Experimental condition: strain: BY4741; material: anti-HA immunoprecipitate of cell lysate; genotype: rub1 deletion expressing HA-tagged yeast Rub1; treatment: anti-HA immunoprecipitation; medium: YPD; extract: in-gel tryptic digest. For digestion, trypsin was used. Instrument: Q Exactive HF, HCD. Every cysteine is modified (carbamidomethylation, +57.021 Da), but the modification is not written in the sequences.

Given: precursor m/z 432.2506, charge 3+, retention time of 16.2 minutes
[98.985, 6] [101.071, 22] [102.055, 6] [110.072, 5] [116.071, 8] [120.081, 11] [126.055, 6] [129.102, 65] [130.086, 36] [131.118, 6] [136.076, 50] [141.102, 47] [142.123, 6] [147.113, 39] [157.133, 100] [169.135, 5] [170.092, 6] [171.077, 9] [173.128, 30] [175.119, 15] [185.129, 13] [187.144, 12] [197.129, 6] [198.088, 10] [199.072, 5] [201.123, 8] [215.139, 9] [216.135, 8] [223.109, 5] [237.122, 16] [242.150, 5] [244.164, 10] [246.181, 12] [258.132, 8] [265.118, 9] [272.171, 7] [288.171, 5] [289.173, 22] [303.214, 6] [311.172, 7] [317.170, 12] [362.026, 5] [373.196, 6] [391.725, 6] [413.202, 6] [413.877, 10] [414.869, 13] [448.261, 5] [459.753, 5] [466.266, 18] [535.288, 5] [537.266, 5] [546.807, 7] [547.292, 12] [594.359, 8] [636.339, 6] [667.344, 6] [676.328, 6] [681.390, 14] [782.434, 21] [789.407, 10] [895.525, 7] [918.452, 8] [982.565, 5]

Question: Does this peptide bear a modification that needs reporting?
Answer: No, none.

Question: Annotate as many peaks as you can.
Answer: y1 +K 147.113 | y2 +V 246.181 | y4 +GY 466.266 | y5 +K 594.359 | y6 +S 681.390 | y7 +T 782.434 | y7++ 391.725 | y8 +L 895.525 | y8++ 448.261 | y9 +S 982.565 | b2 +AL 185.129 | y1-H2O 129.102 | y1-NH3 130.086 | y5-NH3++ 289.173 | y10-H2O++ 546.807 | y10-NH3++ 547.292 | a2 157.133 | SL-CO internal 173.128 | LT-CO internal 187.144 | LT-H2O internal 197.129 | SL internal 201.123 | LT internal 215.139 | SK internal 216.135 | LQ internal 242.150 | imm. Q 101.071 | imm. Y 136.076

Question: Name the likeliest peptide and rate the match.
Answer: ALQSLTSKGYVK (confidence 99%)

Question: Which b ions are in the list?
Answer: b2.

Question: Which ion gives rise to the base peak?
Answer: It is a2 at m/z 157.133: the first 2 residues (AL), charge 1+, minus CO.

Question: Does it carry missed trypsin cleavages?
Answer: Missed cleavages: 1; C-terminal to K8.

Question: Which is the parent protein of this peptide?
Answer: Small ribosomal subunit protein eS10A (RPS10A, Q08745), residues 45 to 56 (other genes whose proteins hold it: 1).